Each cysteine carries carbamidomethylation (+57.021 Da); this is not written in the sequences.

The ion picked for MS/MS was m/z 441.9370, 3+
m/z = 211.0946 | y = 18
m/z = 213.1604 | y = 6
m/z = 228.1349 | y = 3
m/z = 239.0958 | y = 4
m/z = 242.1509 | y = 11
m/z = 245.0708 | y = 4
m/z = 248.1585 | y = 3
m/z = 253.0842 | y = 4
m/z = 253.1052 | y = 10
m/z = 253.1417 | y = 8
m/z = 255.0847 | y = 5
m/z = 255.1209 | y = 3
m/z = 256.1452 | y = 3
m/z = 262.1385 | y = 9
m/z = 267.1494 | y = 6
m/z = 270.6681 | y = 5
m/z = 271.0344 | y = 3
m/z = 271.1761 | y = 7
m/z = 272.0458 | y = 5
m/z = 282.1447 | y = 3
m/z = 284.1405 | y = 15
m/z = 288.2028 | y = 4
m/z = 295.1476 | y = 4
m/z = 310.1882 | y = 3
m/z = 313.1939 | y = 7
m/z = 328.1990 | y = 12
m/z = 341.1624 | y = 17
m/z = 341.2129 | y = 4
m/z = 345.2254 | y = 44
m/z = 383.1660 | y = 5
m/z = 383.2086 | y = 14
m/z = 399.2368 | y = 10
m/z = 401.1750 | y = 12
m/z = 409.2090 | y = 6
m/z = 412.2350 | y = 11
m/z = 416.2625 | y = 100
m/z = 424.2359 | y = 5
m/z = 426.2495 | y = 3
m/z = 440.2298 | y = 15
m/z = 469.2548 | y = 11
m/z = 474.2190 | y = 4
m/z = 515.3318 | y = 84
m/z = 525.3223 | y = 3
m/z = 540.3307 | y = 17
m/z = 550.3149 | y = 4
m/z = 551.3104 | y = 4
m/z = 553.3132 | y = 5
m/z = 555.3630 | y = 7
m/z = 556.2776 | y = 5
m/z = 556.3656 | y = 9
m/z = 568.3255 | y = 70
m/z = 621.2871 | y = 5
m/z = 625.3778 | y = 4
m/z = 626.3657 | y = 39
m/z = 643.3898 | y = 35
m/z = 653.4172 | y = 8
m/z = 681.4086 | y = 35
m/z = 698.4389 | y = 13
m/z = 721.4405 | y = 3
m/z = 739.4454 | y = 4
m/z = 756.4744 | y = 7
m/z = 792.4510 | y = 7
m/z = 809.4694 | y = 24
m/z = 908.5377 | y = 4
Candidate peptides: {"KGPWVLQVAGLR": "very strong"}
PTMs: none
Monoisotopic mass: 1322.7823 Da
Mass error: +5.2 ppm
Matched intensity: 74%
Bonds covered: 7 of 11
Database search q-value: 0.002
Precursor neutral mass: 1322.789 Da
Termini: one end was not made by the enzyme
Residues whose order the peaks leave open: K1-W4, L11-R12
Peak annotations: 288.2028 [y2], 345.2254 [y3], 416.2625 [y4], 515.3318 [y5], 643.3898 [y6], 756.4744 [y7], 469.2548 [b4], 568.3255 [b5], 681.4086 [b6], 809.4694 [b7], 908.5377 [b8], 271.1761 [y2-17], 328.1990 [y3-17], 399.2368 [y4-17], 626.3657 [y6-17], 739.4454 [y7-17], 550.3149 [b5-18], 540.3307 [a5], 653.4172 [a6], 213.1604 [internal VL], 228.1349 [internal QV], 242.1509 [internal LQ], 256.1452 [internal PW-28], 284.1405 [internal PW], 341.1624 [internal GPW], 383.2086 [internal PWV], 440.2298 [internal GPWV]

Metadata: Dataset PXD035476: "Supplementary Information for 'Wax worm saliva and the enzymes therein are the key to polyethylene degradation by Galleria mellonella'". Sample: Galleria mellonella. The sample: material: saliva; time: larva; medium: beeswax. Digest: trypsin. For these measurements the instrument was Q Exactive HF.